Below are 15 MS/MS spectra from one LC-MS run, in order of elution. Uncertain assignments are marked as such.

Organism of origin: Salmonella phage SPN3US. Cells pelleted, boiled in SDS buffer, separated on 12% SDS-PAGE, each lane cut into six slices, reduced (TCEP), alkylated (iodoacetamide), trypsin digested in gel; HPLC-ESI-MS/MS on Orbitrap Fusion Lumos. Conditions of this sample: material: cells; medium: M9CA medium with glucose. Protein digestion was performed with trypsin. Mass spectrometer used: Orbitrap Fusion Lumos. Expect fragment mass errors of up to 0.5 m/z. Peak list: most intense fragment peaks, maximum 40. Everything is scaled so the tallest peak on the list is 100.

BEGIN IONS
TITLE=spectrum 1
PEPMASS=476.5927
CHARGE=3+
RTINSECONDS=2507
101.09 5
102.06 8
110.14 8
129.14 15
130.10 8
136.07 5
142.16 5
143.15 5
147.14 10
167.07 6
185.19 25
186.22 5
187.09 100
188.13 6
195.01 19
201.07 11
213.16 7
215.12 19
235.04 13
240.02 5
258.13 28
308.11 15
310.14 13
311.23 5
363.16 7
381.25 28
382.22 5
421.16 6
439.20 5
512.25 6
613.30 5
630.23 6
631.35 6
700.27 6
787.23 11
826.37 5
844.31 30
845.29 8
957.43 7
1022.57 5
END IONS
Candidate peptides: {"VIGHLANGNLEYK": "good"}
Precursor mass error: -0.4 ppm
Matched intensity: 19%
Cleavages seen: 4 of 12
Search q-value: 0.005
Order taken from the database: V1-I2, G3-L10
Annotated peaks: 110.14 [imm(H)], 129.14 [y(1)-H2O], 136.07 [imm(Y)], 147.14 [y(1)], 185.19 [a(2)], 213.16 [b(2)], 310.14 [y(2)], 421.16 [y(3)-H2O], 439.20 [y(3)]

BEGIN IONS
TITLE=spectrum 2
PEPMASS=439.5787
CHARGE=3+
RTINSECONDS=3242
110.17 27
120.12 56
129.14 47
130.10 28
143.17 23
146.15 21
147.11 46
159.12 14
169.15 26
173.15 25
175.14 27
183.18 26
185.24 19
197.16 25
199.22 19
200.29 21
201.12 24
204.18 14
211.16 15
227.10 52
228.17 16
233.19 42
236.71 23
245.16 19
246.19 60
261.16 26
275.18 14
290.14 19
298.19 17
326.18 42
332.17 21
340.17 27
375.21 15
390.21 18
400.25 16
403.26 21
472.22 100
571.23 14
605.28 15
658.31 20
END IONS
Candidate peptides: {"LFAAAGQSVPEVK": "firm"}
Precursor mass error: +0.5 ppm
Matched intensity: 45%
Cleavages seen: 9 of 12
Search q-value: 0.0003
Order taken from the database: L1-F2, A5-Q7
Annotated peaks: 120.12 [imm(F)], 129.14 [y(1)-H2O], 147.11 [y(1)], 233.19 [a(2)], 236.71 [y(4)^2+], 246.19 [y(2)], 261.16 [b(2)], 332.17 [b(3)], 375.21 [y(3)], 403.26 [b(4)], 472.22 [y(4)], 571.23 [y(5)], 658.31 [y(6)]

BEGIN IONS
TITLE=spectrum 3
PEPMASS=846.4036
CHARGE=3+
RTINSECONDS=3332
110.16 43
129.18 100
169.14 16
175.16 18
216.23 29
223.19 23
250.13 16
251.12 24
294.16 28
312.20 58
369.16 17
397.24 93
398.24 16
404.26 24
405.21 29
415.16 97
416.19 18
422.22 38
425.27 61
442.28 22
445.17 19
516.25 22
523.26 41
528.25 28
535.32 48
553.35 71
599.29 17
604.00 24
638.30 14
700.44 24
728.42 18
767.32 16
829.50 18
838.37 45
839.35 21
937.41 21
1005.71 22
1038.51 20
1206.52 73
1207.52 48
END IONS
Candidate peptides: {"NYHIAETTADSKPATVAEDYANR": "firm"}
Precursor mass error: +2.3 ppm
Matched intensity: 53%
Cleavages seen: 13 of 22
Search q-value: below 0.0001
Order taken from the database: N1-H3, T8-K12, P13-A14, Y20-N22
Annotated peaks: 110.16 [imm(H)], 175.16 [y(1)], 250.13 [a(2)], 397.24 [b(3)-H2O], 398.24 [b(3)-H2O iso1], 415.16 [b(3)], 416.19 [b(3) iso1], 523.26 [y(4)], 528.25 [b(4)], 599.29 [b(5)], 604.00 [y(11)^2+ or y(17)^3+], 638.30 [y(5)], 728.42 [b(6)], 767.32 [y(6)], 829.50 [b(7)], 838.37 [y(7)], 839.35 [y(7) iso1], 937.41 [y(8)], 1005.71 [y(19)^2+], 1038.51 [y(9)], 1206.52 [y(11)], 1207.52 [y(11) iso1]

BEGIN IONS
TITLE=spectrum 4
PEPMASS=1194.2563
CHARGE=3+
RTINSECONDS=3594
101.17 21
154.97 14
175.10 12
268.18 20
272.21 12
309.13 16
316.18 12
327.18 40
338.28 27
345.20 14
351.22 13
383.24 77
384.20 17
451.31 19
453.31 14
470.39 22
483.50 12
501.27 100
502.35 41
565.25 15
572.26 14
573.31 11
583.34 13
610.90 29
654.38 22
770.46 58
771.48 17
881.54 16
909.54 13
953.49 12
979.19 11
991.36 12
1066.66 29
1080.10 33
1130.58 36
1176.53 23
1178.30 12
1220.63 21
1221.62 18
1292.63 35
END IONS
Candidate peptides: {"ESQPGLDSLAPSDGSHRPTPETTPPGAQPTAPGSLK": "tentative"}
Annotated peaks: 327.18 [b(3)-H2O], 345.20 [b(3)], 501.27 [y(5)], 502.35 [y(5) iso1], 572.26 [y(6)], 610.90 [y(13)^2+], 770.46 [y(8)], 771.48 [y(8) iso1], 881.54 [y(9)-NH3], 909.54 [b(9)-H2O], 1080.10 [b(21)^2+], 1130.58 [b(22)^2+], 1220.63 [y(13)], 1221.62 [y(13) iso1], 1292.63 [y(26)^2+]

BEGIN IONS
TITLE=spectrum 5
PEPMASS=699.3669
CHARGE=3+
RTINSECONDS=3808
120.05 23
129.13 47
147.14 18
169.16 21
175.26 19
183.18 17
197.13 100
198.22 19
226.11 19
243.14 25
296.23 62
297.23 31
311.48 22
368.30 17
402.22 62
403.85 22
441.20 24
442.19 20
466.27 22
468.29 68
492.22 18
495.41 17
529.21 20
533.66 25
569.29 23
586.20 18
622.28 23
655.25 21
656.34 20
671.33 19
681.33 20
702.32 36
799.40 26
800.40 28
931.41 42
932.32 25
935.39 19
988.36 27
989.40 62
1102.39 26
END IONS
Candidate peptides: {"KLENHLAEMVTQANEQLK": "firm"}
Precursor mass error: +2.7 ppm
Matched intensity: 35%
Cleavages seen: 8 of 17
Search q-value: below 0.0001
Order taken from the database: K1-H5, T11-Q12, A13-L17
Annotated peaks: 129.13 [y(1)-H2O], 147.14 [y(1)], 243.14 [b(4)^2+ or y(2)-NH3], 368.30 [b(6)^2+], 403.85 [b(7)^2+], 466.27 [y(8)^2+], 468.29 [b(8)^2+ or b(4)-NH3], 533.66 [b(9)^2+], 622.28 [b(5)], 681.33 [y(12)^2+], 702.32 [y(6)], 931.41 [y(8)], 932.32 [y(8) iso1], 935.39 [b(8)]

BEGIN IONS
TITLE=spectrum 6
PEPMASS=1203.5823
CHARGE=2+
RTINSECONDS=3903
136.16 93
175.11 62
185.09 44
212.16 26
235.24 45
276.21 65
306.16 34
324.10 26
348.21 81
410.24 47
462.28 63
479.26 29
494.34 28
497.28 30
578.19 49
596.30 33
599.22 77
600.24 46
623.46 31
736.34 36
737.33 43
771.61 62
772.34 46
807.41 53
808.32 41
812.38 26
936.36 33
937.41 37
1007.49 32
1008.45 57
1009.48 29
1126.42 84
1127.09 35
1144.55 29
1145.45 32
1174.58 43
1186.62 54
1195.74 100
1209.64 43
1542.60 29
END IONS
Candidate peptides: {"IAYAFGLEPNWHAEAHHWTR": "firm"}
Precursor mass error: +1.9 ppm
Matched intensity: 39%
Cleavages seen: 12 of 19
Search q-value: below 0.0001
Species: Salmonella phage
Order taken from the database: I1-A2, A4-E8, P9-W11
Annotated peaks: 136.16 [imm(Y)], 175.11 [y(1)], 185.09 [b(2)], 276.21 [y(2)], 348.21 [b(3)], 462.28 [y(3)], 599.22 [y(4)], 736.34 [y(5)], 771.61 [y(12)^2+], 807.41 [y(6)], 936.36 [y(7)], 1007.49 [y(8)], 1144.55 [y(9)]

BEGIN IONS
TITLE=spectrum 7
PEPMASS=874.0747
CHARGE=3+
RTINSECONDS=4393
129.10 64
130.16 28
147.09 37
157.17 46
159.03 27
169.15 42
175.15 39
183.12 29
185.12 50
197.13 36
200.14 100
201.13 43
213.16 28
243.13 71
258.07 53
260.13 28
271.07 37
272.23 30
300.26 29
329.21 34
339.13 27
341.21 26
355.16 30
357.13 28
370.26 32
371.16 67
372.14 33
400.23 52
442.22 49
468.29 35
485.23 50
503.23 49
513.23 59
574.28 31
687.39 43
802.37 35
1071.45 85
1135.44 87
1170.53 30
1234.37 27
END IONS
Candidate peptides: {"ALSSDNIIWPVMYTNEDHSDNAK": "tentative"}
Annotated peaks: 129.10 [y(1)-H2O], 147.09 [y(1)], 157.17 [a(2)], 159.03 [imm(W)], 185.12 [b(2)], 200.14 [y(2)-H2O], 341.21 [b(4)-H2O]

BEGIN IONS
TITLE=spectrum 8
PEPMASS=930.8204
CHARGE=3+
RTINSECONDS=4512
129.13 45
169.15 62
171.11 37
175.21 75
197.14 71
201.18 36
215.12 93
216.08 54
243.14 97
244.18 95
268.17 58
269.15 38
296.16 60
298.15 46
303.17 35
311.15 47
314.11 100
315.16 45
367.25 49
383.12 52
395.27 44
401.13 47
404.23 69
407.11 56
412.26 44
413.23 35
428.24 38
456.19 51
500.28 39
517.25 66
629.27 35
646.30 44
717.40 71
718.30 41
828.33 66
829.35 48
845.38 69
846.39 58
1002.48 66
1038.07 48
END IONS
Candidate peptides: {"LSDGM[+15.9949]PVPVNTLTFDGKPVALAGSYPK": "tentative"}
Annotated peaks: 129.13 [y(1)-H2O], 201.18 [b(2)], 407.11 [y(3)], 1002.48 [y(10)], 1038.07 [y(20)^2+]

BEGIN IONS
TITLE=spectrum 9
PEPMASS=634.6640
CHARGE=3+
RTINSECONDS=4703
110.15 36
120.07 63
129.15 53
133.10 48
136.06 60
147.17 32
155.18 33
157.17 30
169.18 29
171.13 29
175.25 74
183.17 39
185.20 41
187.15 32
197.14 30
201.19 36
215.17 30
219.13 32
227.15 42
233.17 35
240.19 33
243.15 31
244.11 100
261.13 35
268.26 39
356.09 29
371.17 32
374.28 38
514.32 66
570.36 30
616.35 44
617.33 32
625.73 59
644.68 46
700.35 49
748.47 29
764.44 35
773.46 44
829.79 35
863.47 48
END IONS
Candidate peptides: {"DQLEQLAQLYADPNKR": "good"}
Precursor mass error: +3.1 ppm
Matched intensity: 28%
Cleavages seen: 6 of 15
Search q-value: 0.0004
Order taken from the database: D1-Q2, E4-L9, A11-D12, P13-K15
Annotated peaks: 136.06 [imm(Y)], 157.17 [y(1)-H2O], 175.25 [y(1)], 244.11 [b(2)], 514.32 [y(4)], 700.35 [y(6)], 773.46 [y(13)^2+], 863.47 [y(7)]

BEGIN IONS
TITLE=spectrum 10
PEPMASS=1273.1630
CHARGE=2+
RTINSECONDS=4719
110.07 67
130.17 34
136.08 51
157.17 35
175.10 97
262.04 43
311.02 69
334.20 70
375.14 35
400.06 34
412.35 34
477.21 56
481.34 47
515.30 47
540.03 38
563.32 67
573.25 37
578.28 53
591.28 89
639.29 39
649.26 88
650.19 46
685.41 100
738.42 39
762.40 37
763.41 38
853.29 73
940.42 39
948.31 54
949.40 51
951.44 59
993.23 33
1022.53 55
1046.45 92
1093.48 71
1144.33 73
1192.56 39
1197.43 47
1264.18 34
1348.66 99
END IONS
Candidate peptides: {"GVTPVHFDSAADGVVAAHEAVNLLR": "firm"}
Precursor mass error: +1.2 ppm
Matched intensity: 52%
Cleavages seen: 14 of 24
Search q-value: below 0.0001
Order taken from the database: G1-V2, T3-V5, A10-D12, G13-V14, H18-E19, A20-V21, N22-L24
Annotated peaks: 110.07 [imm(H)], 157.17 [b(2)], 175.10 [y(1)], 515.30 [y(4)], 573.25 [b(6)-H2O], 591.28 [b(6)], 685.41 [y(6)], 738.42 [b(7)], 762.40 [b(16)^2+], 853.29 [b(8)], 940.42 [b(9)], 951.44 [y(8)], 1022.53 [y(9)], 1046.45 [y(20)^2+], 1093.48 [y(10)], 1192.56 [y(11)], 1197.43 [b(12)], 1264.18 [precursor-H2O^2+], 1348.66 [y(13)]

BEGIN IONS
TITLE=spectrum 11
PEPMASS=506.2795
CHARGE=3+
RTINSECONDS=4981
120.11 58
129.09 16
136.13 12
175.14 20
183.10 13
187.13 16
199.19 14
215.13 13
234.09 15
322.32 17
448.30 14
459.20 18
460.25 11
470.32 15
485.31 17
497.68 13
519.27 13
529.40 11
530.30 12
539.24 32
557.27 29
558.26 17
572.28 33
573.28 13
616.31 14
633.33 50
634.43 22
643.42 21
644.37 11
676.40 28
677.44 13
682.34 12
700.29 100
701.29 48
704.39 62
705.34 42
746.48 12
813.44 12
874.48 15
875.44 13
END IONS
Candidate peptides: {"LTDELAGAINATLSK": "firm"}
Precursor mass error: +1.5 ppm
Matched intensity: 49%
Cleavages seen: 10 of 14
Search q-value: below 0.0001
Order taken from the database: L1-T2, D3-E4, T12-L13, S14-K15
Annotated peaks: 129.09 [y(1)-H2O], 187.13 [a(2)], 215.13 [b(2)], 234.09 [y(2)], 322.32 [b(6)^2+], 448.30 [y(4)], 459.20 [b(4)], 519.27 [y(5)], 530.30 [y(11)^2+], 572.28 [b(5)], 573.28 [b(5) iso1], 616.31 [y(6)-NH3], 633.33 [y(6)], 634.43 [y(6) iso1], 682.34 [b(7)-H2O], 700.29 [b(7)], 701.29 [b(7) iso1], 746.48 [y(7)], 874.48 [y(9)]

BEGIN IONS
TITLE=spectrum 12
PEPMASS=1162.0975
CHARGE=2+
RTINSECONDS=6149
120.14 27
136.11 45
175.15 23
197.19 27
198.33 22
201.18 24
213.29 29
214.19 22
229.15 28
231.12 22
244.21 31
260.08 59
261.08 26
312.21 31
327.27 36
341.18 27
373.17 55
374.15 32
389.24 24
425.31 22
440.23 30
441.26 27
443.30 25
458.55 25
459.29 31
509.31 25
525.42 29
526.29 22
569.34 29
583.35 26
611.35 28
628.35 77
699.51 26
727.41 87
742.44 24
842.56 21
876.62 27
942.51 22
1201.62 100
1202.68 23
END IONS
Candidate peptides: {"MQLVNLLM[+15.9949]YPVYDVPEQVR": "good"}
Precursor mass error: +2.3 ppm
Matched intensity: 45%
Cleavages seen: 8 of 18
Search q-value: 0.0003
Species: Salmonella phage
Order taken from the database: M1-Q2, V4-L6, L7-Y9, P10-Y12, P15-V18
Annotated peaks: 136.11 [imm(Y)], 175.15 [y(1)], 260.08 [b(2)], 373.17 [b(3)], 569.34 [b(5)-NH3], 611.35 [y(5)-NH3], 628.35 [y(5)], 699.51 [b(6)], 727.41 [y(6)], 842.56 [y(7)], 942.51 [b(8)-NH3], 1201.62 [y(10)], 1202.68 [y(10) iso1]

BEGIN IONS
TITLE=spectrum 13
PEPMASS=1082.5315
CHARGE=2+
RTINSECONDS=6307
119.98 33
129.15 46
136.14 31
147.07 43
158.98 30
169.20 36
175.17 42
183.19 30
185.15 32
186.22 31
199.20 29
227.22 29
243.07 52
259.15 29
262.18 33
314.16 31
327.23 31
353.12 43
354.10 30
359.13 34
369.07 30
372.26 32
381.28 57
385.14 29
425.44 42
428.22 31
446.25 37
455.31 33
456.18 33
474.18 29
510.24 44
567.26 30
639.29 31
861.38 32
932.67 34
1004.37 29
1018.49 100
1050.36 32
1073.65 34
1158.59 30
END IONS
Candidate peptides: {"[-17.0265]-QGVLEEFGVTM[+15.9949]IGATADAIDK": "good"}
Precursor mass error: +3.6 ppm
Matched intensity: 27%
Cleavages seen: 7 of 20
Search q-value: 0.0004
Order taken from the database: Q1-L4, F7-I12, G13-D17, A18-I19
Annotated peaks: 119.98 [imm(F)], 129.15 [y(1)-H2O], 147.07 [y(1)], 262.18 [y(2)], 381.28 [b(4)], 446.25 [y(4)], 510.24 [b(5)], 639.29 [b(6)], 861.38 [y(9)], 1073.65 [precursor-H2O^2+]

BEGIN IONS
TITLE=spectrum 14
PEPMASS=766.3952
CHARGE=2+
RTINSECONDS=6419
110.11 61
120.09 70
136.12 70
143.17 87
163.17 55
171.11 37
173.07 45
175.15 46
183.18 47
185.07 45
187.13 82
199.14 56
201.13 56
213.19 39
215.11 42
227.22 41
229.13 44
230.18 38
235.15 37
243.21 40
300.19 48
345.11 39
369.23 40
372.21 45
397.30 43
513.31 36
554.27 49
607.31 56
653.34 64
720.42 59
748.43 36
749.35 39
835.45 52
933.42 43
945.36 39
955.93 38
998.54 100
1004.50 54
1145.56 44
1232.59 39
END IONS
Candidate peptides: {"GELSFYDIFTLAR": "firm"}
Precursor mass error: +2.6 ppm
Matched intensity: 35%
Cleavages seen: 8 of 12
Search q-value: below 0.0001
Order taken from the database: G1-E2, F9-A12
Annotated peaks: 120.09 [imm(F)], 136.12 [imm(Y)], 175.15 [y(1)], 187.13 [b(2)], 300.19 [b(3)], 369.23 [b(4)-H2O], 607.31 [y(5)], 720.42 [y(6)], 835.45 [y(7)], 998.54 [y(8)], 1145.56 [y(9)], 1232.59 [y(10)]

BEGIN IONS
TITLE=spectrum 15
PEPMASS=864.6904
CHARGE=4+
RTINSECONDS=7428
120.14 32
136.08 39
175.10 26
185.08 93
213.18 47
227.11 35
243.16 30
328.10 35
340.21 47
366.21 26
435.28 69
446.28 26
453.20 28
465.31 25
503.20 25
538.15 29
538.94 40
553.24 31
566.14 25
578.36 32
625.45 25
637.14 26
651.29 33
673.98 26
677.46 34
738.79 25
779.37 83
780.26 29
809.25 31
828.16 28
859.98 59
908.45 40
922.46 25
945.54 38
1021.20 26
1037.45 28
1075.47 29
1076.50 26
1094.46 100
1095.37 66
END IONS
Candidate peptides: {"DIHVLVSELSM[+15.9949]VDATPELLALVGEEGASEPYR": "good"}
Precursor mass error: +4.3 ppm
Matched intensity: 43%
Cleavages seen: 11 of 31
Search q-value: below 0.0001
Order taken from the database: D1-H3, S7-V22, G26-A27, S28-E29, P30-Y31
Annotated peaks: 136.08 [imm(Y)], 175.10 [y(1)], 366.21 [b(3)], 435.28 [y(3)], 465.31 [b(4)], 578.36 [b(5)], 651.29 [y(5)], 677.46 [b(6)], 779.37 [y(7)], 780.26 [y(7) iso1], 908.45 [y(8)], 1037.45 [y(9)], 1075.47 [b(20)^2+ or b(10)-H2O], 1094.46 [y(10)], 1095.37 [y(10) iso1]